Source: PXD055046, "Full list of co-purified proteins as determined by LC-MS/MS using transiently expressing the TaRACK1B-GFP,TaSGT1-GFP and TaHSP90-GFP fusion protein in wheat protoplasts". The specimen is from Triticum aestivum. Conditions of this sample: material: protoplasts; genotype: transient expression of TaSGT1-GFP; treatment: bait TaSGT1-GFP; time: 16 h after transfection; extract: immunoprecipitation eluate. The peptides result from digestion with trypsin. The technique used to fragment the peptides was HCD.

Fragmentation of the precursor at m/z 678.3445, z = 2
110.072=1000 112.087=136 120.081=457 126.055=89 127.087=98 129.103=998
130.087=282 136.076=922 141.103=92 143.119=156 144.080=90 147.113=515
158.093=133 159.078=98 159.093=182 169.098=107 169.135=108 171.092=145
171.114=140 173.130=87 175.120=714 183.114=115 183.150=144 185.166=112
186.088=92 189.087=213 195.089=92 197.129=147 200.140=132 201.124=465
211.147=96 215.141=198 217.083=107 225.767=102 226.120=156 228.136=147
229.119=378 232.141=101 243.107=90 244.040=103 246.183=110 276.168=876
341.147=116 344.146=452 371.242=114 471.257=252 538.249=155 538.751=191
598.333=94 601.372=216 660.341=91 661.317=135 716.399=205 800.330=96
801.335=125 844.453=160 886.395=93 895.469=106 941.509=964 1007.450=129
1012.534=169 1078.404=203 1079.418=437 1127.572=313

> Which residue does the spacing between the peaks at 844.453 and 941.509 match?
Spacing 97.056 -> proline (P), residue mass 97.053.

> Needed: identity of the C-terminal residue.
Arginine, R.

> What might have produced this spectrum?
VEDAPQDLALER (very strong, 99%)

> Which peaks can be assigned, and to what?
imm(R-17) = 112.087, y1-17 = 158.093, y1 = 175.120, a2 = 201.124, b2 = 229.119, int(PQD) = 341.147, b3 = 344.146, y8^2 = 471.257, y5 = 601.372, y6 = 716.399, y7 = 844.453, y8 = 941.509, y9 = 1012.534, y10 = 1127.572

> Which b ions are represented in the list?
b2 and b3.

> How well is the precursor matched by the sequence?
Theoretical m/z = 678.3437, thus error = +1.2 ppm.